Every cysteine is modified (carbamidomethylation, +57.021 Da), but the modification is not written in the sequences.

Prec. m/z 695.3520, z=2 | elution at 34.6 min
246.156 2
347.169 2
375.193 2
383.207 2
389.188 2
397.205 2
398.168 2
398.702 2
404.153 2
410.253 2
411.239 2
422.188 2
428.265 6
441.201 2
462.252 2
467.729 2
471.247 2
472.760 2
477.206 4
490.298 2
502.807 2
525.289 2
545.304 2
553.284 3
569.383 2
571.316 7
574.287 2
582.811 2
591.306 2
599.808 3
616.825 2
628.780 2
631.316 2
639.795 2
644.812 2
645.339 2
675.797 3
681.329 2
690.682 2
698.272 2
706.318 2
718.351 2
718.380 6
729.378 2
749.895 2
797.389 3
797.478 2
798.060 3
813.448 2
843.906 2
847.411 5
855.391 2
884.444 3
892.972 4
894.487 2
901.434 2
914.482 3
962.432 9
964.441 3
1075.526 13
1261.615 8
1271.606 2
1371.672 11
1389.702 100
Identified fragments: 375.193: y3; 718.380: y6; 847.411: y7; 962.432: y8; 1075.526: y9; 1261.615: y10; 631.316: y10++; 428.265: b3; 410.253: b3-H2O; 411.239: b3-NH3; 525.289: b4-H2O; 1389.702: p; 471.247: int LDEL
Top candidate: KWLDELTEAER
Reliability: 0.99
Mods: none
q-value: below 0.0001
From protein: GumN superfamily protein (CCNA_00734, A0A0H3C655)
Position in protein: 102-112
Neutral mass: 1388.689 Da
Order not shown by the fragments: L6-E8, A9-R11

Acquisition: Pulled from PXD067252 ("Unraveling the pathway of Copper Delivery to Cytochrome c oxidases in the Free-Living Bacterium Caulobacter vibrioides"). Taxon: Caulobacter vibrioides NA1000. Sample conditions: strain: NA1000; material: whole cells. Protease used: trypsin. Instrument = timsTOF Pro.